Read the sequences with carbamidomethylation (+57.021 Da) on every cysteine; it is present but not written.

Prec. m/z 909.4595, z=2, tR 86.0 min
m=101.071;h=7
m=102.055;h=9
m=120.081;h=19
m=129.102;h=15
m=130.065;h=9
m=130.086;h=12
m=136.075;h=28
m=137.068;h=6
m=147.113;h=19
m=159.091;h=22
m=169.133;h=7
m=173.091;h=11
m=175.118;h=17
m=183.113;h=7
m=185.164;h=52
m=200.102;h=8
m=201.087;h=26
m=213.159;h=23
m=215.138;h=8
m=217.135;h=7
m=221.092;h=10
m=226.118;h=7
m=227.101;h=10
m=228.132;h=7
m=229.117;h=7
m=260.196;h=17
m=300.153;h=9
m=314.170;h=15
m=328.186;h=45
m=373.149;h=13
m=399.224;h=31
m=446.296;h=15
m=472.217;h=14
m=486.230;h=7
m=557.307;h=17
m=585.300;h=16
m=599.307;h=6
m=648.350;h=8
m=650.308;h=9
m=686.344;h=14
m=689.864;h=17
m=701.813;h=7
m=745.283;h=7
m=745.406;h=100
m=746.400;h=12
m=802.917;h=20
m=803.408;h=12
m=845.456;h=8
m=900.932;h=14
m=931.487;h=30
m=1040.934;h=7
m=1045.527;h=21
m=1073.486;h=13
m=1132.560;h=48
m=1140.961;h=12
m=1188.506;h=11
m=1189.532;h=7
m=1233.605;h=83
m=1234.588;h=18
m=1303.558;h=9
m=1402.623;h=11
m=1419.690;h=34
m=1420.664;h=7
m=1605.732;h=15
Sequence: VIDAWTSNWPSDSVLK 99%
Formula: C83H124N20O26
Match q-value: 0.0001
Precursor neutral mass: 1816.904 Da
Fragment annotation: 129.102 y1-H2O | 130.086 y1-NH3 | 147.113 y1 | 159.091 immonium W | 185.164 a2 | 213.159 b2 | 229.117 internal ID | 260.196 y2 | 300.153 internal IDA | 328.186 b3 | 373.149 internal DAW | 399.224 b4 | 446.296 y4 | 486.230 internal IDAW | 557.307 a5 | 585.300 b5 | 648.350 y6 | 686.344 b6 | 745.406 y7 | 900.932 parent-NH3^2+ | 931.487 y8 | 1045.527 y9 | 1073.486 b9 | 1132.560 y10 | 1233.605 y11 | 1419.690 y12 | 1605.732 y14

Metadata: The sample under study is from Marchantia polymorpha. Conditions of this sample: run type: fraction series; material: thallus with rhizoids; pooled conditions: Tak-1, Tak-2, Mpfer-1, Mpmri-1; extract: strong cation exchange fractionation; fraction: SCX fraction 6. Proteolytic enzyme: trypsin. How were the spectra acquired? On Q Exactive Plus, using HCD.